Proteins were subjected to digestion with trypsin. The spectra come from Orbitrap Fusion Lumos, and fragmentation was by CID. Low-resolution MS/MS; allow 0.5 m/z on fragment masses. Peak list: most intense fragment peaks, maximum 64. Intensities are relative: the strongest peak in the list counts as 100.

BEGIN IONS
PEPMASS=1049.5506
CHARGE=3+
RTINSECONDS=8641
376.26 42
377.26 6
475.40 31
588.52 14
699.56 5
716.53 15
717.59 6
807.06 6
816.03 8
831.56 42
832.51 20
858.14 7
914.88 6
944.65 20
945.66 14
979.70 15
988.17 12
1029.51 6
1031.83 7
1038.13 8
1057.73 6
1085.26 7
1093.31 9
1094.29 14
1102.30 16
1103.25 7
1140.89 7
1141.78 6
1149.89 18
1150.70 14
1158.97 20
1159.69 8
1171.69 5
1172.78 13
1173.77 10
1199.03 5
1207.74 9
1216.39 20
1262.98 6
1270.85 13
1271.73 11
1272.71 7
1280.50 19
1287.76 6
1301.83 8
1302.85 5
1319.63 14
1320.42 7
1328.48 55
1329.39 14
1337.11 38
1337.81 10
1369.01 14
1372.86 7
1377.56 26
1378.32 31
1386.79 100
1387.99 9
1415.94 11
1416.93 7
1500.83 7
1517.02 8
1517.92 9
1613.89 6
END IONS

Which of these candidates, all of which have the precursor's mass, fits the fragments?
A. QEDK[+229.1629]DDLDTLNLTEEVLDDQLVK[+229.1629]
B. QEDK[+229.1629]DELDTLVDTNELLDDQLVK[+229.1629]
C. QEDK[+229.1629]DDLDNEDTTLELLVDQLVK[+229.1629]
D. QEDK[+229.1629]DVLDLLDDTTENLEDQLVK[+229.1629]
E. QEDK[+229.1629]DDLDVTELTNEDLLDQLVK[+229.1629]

Answer: E, QEDK[+229.1629]DDLDVTELTNEDLLDQLVK[+229.1629].

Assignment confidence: 99%
Ions assigned: y1 = 376.26 | y2 = 475.40 | y3 = 588.52 | y4 = 716.53 | y5 = 831.56 | y6 = 944.65 | y7 = 1057.73 | y8 = 1172.78 | y9 = 1301.83 | y10 = 1415.94 | y11 = 1517.02 | y17²⁺ = 1094.29 | b9 = 1287.76 | b15²⁺ = 988.17 | b17²⁺ = 1102.30 | b18²⁺ = 1158.97 | b19²⁺ = 1216.39 | b20²⁺ = 1280.50 | b21²⁺ = 1337.11 | y17-H2O²⁺ = 1085.26 | b12-NH3 = 1613.89 | b17-H2O²⁺ = 1093.31 | b18-H2O²⁺ = 1149.89 | y1 isotope = 377.26 | y4 isotope = 717.59 | y5 isotope = 832.51 | y6 isotope = 945.66 | y8 isotope = 1173.77 | y9 isotope = 1302.85 | y10 isotope = 1416.93